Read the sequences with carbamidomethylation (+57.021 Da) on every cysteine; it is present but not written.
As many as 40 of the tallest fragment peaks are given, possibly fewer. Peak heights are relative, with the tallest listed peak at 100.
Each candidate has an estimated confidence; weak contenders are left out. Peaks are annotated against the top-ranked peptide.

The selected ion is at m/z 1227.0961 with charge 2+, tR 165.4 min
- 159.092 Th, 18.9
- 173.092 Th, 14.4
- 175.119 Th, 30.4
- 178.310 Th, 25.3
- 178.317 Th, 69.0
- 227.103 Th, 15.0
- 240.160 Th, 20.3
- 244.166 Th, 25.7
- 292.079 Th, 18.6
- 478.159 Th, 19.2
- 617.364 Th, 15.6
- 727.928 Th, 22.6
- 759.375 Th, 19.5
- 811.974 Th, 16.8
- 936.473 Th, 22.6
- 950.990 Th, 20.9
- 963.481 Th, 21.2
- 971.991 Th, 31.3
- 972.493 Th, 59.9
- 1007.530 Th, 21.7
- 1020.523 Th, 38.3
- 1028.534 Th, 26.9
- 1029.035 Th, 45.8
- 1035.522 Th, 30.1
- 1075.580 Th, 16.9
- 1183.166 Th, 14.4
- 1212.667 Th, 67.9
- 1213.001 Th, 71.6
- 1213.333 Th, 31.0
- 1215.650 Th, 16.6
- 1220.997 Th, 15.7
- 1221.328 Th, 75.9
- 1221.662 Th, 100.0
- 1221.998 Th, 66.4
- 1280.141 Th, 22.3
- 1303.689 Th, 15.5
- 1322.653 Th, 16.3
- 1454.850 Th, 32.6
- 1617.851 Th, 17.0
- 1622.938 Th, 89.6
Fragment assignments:
244.17  y2
478.16  b3
159.09  Imm-W
292.08  b2
1617.85  y15
1075.58  y10
1303.69  y12
Suggested sequence: CMWSSALNSLN[Deamidated]LSFAGLEQVPK [leaning]

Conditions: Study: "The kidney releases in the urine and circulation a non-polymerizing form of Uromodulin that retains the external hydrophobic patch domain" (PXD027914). In terms of species, the sample is from Homo sapiens. Sample details: method: Orbitrap Fusion Lumos, trypsin digest, EThcD. The protease here was trypsin. Fragmentation = HCD.